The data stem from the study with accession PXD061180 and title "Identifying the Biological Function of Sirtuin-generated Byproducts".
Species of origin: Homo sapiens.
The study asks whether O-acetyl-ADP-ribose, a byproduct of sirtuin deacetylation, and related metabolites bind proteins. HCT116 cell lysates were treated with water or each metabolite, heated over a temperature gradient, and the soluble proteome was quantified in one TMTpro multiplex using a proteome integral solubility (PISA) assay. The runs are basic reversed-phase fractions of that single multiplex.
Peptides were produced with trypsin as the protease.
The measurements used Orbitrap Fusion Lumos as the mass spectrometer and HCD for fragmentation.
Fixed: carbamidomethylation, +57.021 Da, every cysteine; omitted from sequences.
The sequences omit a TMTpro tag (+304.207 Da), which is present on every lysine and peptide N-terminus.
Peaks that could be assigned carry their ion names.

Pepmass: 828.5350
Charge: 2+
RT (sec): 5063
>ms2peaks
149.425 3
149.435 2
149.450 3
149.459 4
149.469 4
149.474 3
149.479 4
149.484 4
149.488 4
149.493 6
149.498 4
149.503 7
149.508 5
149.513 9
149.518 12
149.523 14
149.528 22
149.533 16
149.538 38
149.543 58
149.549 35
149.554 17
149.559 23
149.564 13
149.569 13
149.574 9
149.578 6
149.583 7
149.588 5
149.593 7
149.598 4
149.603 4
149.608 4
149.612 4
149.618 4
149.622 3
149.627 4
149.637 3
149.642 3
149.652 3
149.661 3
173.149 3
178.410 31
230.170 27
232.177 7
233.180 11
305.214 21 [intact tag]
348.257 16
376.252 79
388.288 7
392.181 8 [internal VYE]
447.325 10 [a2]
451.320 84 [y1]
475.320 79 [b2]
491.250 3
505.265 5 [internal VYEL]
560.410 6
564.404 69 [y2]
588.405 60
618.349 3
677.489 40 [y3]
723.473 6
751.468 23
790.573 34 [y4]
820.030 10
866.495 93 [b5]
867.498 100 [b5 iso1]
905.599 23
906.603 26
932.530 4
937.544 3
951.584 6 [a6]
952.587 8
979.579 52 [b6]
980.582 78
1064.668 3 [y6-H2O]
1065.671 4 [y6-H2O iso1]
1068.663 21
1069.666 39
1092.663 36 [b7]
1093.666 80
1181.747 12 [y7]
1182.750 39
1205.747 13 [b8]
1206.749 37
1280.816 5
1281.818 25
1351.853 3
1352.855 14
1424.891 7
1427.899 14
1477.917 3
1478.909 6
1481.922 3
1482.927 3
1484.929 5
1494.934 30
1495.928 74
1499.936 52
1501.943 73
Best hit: LGVYELLLK (confidence 95%)
Elemental formula: C67[13C]14H136N12[15N]4O19 | Matched intensity: 33% | Cleavages seen: 5 of 8 | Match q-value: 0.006 | Taxon: Homo sapiens